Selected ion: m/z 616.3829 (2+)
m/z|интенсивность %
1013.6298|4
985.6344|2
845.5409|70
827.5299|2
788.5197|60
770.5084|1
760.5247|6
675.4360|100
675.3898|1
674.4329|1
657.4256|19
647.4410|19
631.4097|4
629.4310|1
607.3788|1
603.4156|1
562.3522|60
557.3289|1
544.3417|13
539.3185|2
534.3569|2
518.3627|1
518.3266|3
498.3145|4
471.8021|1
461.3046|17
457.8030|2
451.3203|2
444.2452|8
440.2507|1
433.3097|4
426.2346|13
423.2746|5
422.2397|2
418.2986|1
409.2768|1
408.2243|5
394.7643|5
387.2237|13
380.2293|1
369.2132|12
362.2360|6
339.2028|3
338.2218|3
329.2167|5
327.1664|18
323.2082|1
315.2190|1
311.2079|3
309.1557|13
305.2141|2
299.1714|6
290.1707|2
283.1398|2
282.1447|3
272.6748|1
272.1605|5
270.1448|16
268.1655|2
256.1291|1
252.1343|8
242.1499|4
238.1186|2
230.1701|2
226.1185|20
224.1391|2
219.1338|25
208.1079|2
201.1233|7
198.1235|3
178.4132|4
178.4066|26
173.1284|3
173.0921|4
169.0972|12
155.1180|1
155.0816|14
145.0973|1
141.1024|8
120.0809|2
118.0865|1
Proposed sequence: (tmtpro)-GVTIIGPATV (prob. 0.99)
Modifications: a TMTpro tag on the N-terminus
Theoretical neutral mass: 1230.7508 Da
Mass error: +0.3 ppm
Explained intensity: 81%
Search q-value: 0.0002
Order not shown by the fragments: none
Matched peaks: y1 = 118.0865; PA-CO internal = 141.1024; AT-CO internal = 145.0973; GP internal = 155.0816; PA internal = 169.0972; AT internal = 173.0921; y2-H2O = 201.1233; y2 = 219.1338; GPA internal = 226.1185; PAT-H2O internal = 252.1343; IGP internal = 268.1655; PAT internal = 270.1448; y3-H2O = 272.1605; y3 = 290.1707; cleaved tag = 305.2141; GPAT internal = 327.1664; IGPA internal = 339.2028; b1 = 362.2360; y4-H2O = 369.2132; y4 = 387.2237; y5-H2O = 426.2346; a2 = 433.3097; y5 = 444.2452; b2 = 461.3046; a3 = 534.3569; y6-H2O = 539.3185; b3-H2O = 544.3417; y6 = 557.3289; b3 = 562.3522; p-H2O(2+) = 607.3788; a4 = 647.4410; b4-H2O = 657.4256; b4 = 675.4360; a5 = 760.5247; b5-H2O = 770.5084; b5 = 788.5197; b6-H2O = 827.5299; b6 = 845.5409; a8 = 985.6344; b8 = 1013.6298

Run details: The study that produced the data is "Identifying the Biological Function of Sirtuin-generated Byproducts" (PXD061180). Material from Homo sapiens was analysed. Experimental condition: strain: HCT116; material: cell lysate; extract: soluble fraction after 48-58 °C heat gradient; multiplexed treatments: water control, O-acetyl-ADP-ribose, ADP-ribose, nicotinamide, NAD, AMP (1 mM each). Proteins were proteolysed with trypsin. The measurements used Orbitrap Fusion Lumos as the mass spectrometer and HCD for fragmentation.